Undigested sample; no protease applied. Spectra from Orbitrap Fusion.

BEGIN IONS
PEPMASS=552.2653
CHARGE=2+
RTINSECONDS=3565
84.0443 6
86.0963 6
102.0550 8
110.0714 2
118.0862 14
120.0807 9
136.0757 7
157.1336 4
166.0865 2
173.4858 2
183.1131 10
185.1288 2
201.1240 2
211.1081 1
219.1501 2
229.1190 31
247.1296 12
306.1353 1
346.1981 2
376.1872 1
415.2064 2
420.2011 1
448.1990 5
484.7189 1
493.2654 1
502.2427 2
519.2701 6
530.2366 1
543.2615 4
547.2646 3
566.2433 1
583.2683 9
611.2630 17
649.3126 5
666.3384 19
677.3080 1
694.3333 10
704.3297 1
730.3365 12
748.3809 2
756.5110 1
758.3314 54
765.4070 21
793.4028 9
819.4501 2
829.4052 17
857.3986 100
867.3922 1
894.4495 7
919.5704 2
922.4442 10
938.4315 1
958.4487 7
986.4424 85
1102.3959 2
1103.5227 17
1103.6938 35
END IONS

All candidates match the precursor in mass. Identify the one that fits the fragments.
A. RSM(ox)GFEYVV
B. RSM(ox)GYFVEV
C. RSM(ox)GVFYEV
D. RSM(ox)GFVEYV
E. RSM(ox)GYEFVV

Which one? B, RSM(ox)GYFVEV. How many b and y ions does each candidate match? 3 for A, 10 for B, 7 for C, 4 for D and 6 for E.

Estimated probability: 99%
Identified fragments: 118.0862 is y1 +V | 247.1296 is y2 +E | 346.1981 is y3 +V | 493.2654 is y4 +F | 448.1990 is b4 | 611.2630 is b5 +Y | 306.1353 is b5(2+) | 758.3314 is b6 +F | 857.3986 is b7 +V | 986.4424 is b8 +E | 229.1190 is y2-H2O | 547.2646 is b5-CH4SO | 694.3333 is b6-CH4SO | 793.4028 is b7-CH4SO | 420.2011 is b7-H2O(2+) | 922.4442 is b8-CH4SO | 484.7189 is b8-H2O(2+) | 583.2683 is a5 | 730.3365 is a6 | 829.4052 is a7 | 958.4487 is a8 | 543.2615 is prec-H2O(2+) | 1103.5227 is prec | 376.1872 is int. FVE | 84.0443 is immonium E-H2O | 102.0550 is immonium E | 120.0807 is immonium F | 136.0757 is immonium Y